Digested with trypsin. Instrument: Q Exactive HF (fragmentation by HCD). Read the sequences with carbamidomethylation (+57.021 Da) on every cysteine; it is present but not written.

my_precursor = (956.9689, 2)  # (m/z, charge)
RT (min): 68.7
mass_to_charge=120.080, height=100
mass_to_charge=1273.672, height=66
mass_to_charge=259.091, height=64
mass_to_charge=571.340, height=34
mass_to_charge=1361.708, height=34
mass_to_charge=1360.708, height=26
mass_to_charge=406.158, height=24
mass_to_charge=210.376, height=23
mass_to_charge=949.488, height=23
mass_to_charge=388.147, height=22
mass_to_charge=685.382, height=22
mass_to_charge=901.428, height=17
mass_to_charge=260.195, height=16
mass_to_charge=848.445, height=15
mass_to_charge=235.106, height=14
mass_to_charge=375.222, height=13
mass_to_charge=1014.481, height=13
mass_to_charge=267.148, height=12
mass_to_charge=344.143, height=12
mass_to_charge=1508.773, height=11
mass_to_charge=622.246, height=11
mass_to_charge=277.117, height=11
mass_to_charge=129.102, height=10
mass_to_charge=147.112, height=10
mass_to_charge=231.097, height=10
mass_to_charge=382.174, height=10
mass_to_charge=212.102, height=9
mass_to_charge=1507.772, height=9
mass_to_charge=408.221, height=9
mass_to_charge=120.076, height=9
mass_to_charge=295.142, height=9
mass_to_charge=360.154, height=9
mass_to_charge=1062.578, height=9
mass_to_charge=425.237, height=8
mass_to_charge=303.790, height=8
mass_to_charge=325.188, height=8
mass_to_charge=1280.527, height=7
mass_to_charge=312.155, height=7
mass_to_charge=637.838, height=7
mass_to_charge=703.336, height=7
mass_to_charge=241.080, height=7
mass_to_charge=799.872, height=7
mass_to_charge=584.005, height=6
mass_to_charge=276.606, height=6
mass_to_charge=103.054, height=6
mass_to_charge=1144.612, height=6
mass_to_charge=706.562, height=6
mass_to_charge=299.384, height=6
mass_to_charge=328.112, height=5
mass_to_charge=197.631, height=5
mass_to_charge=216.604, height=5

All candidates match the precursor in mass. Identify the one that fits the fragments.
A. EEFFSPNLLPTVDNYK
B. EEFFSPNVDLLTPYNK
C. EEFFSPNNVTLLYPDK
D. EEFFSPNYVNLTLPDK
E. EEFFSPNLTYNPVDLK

Best fit: E

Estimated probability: 0.99
Marked peaks:
  147.112 y1 +K
  260.195 y2 +L
  375.222 y3 +D
  571.340 y5 +PV
  685.382 y6 +N
  848.445 y7 +Y
  949.488 y8 +T
  1062.578 y9 +L
  1273.672 y11 +PN
  1360.708 y12 +S
  1507.772 y13 +F
  259.091 b2 +EE
  406.158 b3 +F
  129.102 y1-H2O
  241.080 b2-H2O
  388.147 b3-H2O
  622.246 b5-H2O
  231.097 a2
  212.102 int. PN
  235.106 int. FS
  267.148 int. FF-CO
  277.117 int. EF
  295.142 int. FF
  312.155 int. PVD
  382.174 int. FFS
  425.237 int. PVDL
  703.336 int. PNLTYN
  120.080 imm(F)
  1361.708 y12 M+1
  1508.773 y13 M+1